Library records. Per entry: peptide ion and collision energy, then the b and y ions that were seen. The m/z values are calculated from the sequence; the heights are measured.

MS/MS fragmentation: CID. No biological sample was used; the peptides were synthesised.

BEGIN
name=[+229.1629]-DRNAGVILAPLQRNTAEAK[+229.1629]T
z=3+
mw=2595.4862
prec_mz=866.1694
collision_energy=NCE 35
ProductMz;RA;label
339.205;3;y4++
343.693;7;b4++
345.197;31;b1
372.204;7;b5++
421.738;3;b6++
477.323;17;y2
478.280;17;b7++
501.298;24;b2
534.822;34;b8++
548.361;48;y3
570.340;28;b9++
615.341;17;b3
618.867;10;b10++
675.409;14;b11++
677.403;17;y4
680.891;7;y10++
686.378;10;b4
729.417;24;y11++
739.438;21;b12++
743.400;7;b5
748.440;38;y5
764.936;100;y12++
817.489;69;b13++
821.478;28;y13++
842.468;21;b6
849.488;62;y6
874.510;7;b14++
878.020;7;y14++
925.034;7;b15++
927.554;14;y15++
955.552;17;b7
960.552;21;b16++
963.531;38;y7
991.583;14;y17++
1025.074;97;b17++
1048.605;86;y18++
1060.592;24;b18++
1068.636;34;b8
1126.655;45;y19++
1139.673;31;b9
1239.221;3;b19++
1349.810;10;b11
1457.827;17;y11
1477.869;3;b12
1641.948;3;y13
END

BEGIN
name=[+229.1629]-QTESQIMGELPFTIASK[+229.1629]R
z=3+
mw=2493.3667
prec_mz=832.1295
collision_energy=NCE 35
ProductMz;RA;label
358.229;2;b1
402.269;2;y5++
459.276;2;b2
574.853;11;y8++
588.319;5;b3
619.409;1;y3
631.395;8;y9++
675.351;3;b4
690.446;2;y4
724.427;4;y11++
789.947;11;y12++
803.530;100;y5
904.578;2;y6
910.519;1;y14++
916.494;7;b6
954.035;2;y15++
1018.556;2;y16++
1047.534;3;b7
1051.646;2;y7
1069.080;4;y17++
1104.556;2;b8
1148.699;13;y8
1160.635;6;b17++
1233.598;6;b9
1261.783;1;y9
1346.682;4;b10
1447.847;1;y11
END

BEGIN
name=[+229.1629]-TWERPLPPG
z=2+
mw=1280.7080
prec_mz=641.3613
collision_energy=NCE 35
ProductMz;RA;label
270.145;100;y3
331.218;21;b1
383.229;1;y4
401.724;26;b4++
450.250;10;b5++
476.256;2;y8++
480.282;6;y5
506.793;46;b6++
517.297;20;b2
555.319;51;b7++
603.845;37;b8++
636.383;10;y6
646.340;22;b3
765.425;15;y7
802.441;31;b4
899.494;2;b5
951.505;42;y8
1012.578;47;b6
1109.630;5;b7
END

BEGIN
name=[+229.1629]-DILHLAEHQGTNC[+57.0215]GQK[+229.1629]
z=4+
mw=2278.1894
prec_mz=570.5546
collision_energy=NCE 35
ProductMz;RA;label
252.671;2;y2++
281.182;1;y3++
345.197;9;b1
354.716;40;b4++
361.197;11;y4++
376.276;100;y1
411.258;16;b5++
418.218;6;y5++
420.210;1;y9+++
429.573;2;b9+++
446.776;12;b6++
448.580;7;b10+++
458.281;15;b2
463.224;2;y10+++
482.263;9;b11+++
486.903;10;y11+++
497.253;3;y7++
504.334;48;y2
511.298;17;b7++
520.277;40;b12+++
524.598;4;y12+++
561.356;70;y3
573.621;3;b13+++
579.827;9;b8++
592.628;40;b14+++
607.979;1;y14+++
629.812;26;y9++
635.314;82;b15+++
643.856;16;b9++
645.674;7;y15+++
672.367;6;b10++
694.333;2;y10++
708.424;24;b4
721.386;17;y4
722.891;12;b11++
729.852;27;y11++
779.912;51;b12++
786.393;19;y12++
821.508;2;b5
835.429;2;y5
854.923;1;y13++
859.928;8;b13++
888.438;11;b14++
892.545;1;b6
1021.588;3;b7
END

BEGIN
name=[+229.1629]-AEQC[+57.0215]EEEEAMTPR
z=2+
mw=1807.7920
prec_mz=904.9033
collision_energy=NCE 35
ProductMz;RA;label
272.172;2;y2
301.207;16;b1
352.673;5;y6++
373.219;11;y3
430.250;30;b2
504.260;16;y4
546.237;4;y9++
558.308;43;b3
575.297;62;y5
626.253;11;y10++
690.282;14;y11++
704.340;70;y6
718.339;43;b4
754.803;12;y12++
833.382;79;y7
847.382;100;b5
962.425;30;y8
976.424;82;b6
1091.467;30;y9
1105.467;75;b7
1234.510;93;b8
1251.498;32;y10
1305.547;46;b9
1379.557;25;y11
1436.587;29;b10
1508.599;32;y12
1537.635;29;b11
1634.688;14;b12
END

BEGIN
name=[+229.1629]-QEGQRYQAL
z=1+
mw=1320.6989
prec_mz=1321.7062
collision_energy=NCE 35
ProductMz;RA;label
487.271;13;b2
544.293;4;b3
650.362;3;y5
672.351;16;b4
778.421;6;y6
828.453;26;b5
835.442;100;y7
964.485;8;y8
991.516;9;b6
1119.574;18;b7
1190.612;29;b8
END

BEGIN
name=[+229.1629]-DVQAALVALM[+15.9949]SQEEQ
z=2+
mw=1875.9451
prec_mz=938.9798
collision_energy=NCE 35
ProductMz;RA;label
345.197;3;b1
405.162;1;y3
444.266;3;b2
533.220;2;y4
572.324;7;b3
620.252;12;y5
643.361;10;b4
714.398;21;b5
767.288;34;y6
827.482;39;b6
880.372;40;y7
926.551;100;b7
951.409;38;y8
997.588;49;b8
1050.477;31;y9
1110.672;45;b9
1163.561;16;y10
1234.598;6;y11
1257.707;24;b10
1305.635;4;y12
1344.740;3;b11
1433.694;3;y13
1472.798;4;b12
1532.762;2;y14
1601.841;5;b13
1730.883;1;b14
END

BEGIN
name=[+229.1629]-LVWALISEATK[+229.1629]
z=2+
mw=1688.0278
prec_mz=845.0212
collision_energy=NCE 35
ProductMz;RA;label
343.254;35;b1
376.276;15;y1
442.323;51;b2
477.323;24;y2
531.324;1;y8++
548.361;41;y3
628.402;45;b3
677.403;55;y4
699.439;65;b4
764.435;100;y5
812.523;81;b5
877.519;54;y6
925.607;58;b6
990.603;50;y7
1012.639;44;b7
1061.640;52;y8
1141.682;20;b8
1212.719;12;b9
1247.720;66;y9
1313.767;5;b10
1346.788;29;y10
END